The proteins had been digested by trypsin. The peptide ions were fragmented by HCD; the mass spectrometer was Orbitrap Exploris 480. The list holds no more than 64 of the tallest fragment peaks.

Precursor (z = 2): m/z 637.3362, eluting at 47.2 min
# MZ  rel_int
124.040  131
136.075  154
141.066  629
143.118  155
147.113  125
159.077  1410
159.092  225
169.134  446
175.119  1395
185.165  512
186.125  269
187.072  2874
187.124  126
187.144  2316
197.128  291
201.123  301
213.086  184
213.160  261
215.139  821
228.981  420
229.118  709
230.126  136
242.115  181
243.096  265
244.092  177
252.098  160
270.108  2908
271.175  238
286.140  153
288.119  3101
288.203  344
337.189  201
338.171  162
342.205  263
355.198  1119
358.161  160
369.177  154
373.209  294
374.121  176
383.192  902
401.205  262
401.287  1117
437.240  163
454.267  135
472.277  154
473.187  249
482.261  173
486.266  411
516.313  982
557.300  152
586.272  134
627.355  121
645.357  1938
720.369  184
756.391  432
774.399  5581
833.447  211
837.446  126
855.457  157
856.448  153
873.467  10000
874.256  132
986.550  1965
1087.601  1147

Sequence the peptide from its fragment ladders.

The precursor ion at m/z 637.3362 carries charge 2+, so its neutral mass is 1272.658 Da.

From a start of water plus a proton (19.018), the y ions read from the C-terminal end:
y1 175.119: +156.101 = R
y2 288.203: +113.084 = L/I
y3 401.287: +113.084 = L/I
y4 516.313: +115.026 = D
y5 645.357: +129.044 = E
y6 774.399: +129.042 = E
y7 873.467: +99.068 = V
y8 986.550: +113.083 = L/I
y9 1087.601: +101.051 = T
Interval from the last y ion to the full peptide (MH+): 186.06 = a gap (could be W, or A + D, or E + G, in either order)

From a start of one proton (1.007), the b ions read from the N-terminal end:
b(n) 187.072: +186.065 = a gap (could be W, or A + D, or E + G, in either order)
b(n) 288.119: +101.047 = T
b(n) 401.205: +113.086 = L/I

What the steps support is <gap 186.065>TLVEEDLLR; they leave the rest open. Each L may be isoleucine.

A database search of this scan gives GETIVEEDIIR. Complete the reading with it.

Gap 186.065 -> GE (186.064)
Peptide mass: 1272.656 Da (calculated).

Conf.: 0.99
Ions assigned: [(159.077, "a2"), (175.119, "y1"), (185.165, "int IV-CO"), (187.072, "b2"), (187.144, "int TI-CO"), (197.128, "int TI-H2O"), (201.123, "int VE-CO"), (213.160, "int IV"), (215.139, "int TI"), (229.118, "int VE"), (270.108, "b3-H2O"), (271.175, "y2-NH3"), (288.119, "b3"), (288.203, "y2"), (342.205, "int IVE"), (358.161, "int VEE"), (373.209, "a4"), (374.121, "int EED"), (383.192, "b4-H2O"), (401.205, "b4"), (401.287, "y3"), (437.240, "y7^2"), (473.187, "int VEED"), (482.261, "b5-H2O"), (516.313, "y4"), (645.357, "y5"), (756.391, "y6-H2O"), (774.399, "y6"), (855.457, "y7-H2O"), (856.448, "y7-NH3"), (873.467, "y7"), (986.550, "y8"), (1087.601, "y9")]